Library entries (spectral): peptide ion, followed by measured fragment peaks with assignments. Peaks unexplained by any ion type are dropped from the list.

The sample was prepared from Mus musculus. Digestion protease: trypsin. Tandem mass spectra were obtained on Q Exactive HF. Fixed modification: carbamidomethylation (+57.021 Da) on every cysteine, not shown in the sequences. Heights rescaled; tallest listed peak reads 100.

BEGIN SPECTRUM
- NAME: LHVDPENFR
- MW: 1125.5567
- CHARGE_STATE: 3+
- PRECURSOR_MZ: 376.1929
84.045/40.2 [Imm-E-H2O]
86.097/23.9 [Imm-L/I]
87.056/10.4 [Imm-N]
88.040/2.4 [Imm-D]
102.055/64.8 [Imm-E]
110.072/27.4 [Imm-H]
112.087/7.2 [Imm-R-NH3]
120.081/19.1 [Imm-F]
158.092/10.0 [y1-NH3]
175.119/43.1 [y1]
199.109/1.8 [PE-CO internal]
209.140/2.6 [HV-CO internal]
223.155/10.1 [a2]
227.102/2.7 [PE internal]
233.125/6.2 [b4²⁺]
234.124/29.1 [NF-CO internal]
237.135/10.2 [HV internal]
251.150/82.5 [b2]
262.119/4.6 [NF internal]
305.162/11.6 [y2-NH3]
322.187/33.0 [y2]
350.219/25.1 [b3]
352.161/27.6 [HVD internal]
419.199/22.3 [y3-NH3]
436.230/93.1 [y3]
465.246/100.0 [b4]
534.301/2.3 [a5]
547.263/38.3 [y4-H2O]
562.300/17.7 [b5]
565.271/9.8 [y4]
691.341/2.2 [b6]
END SPECTRUM
Probability correct: 99%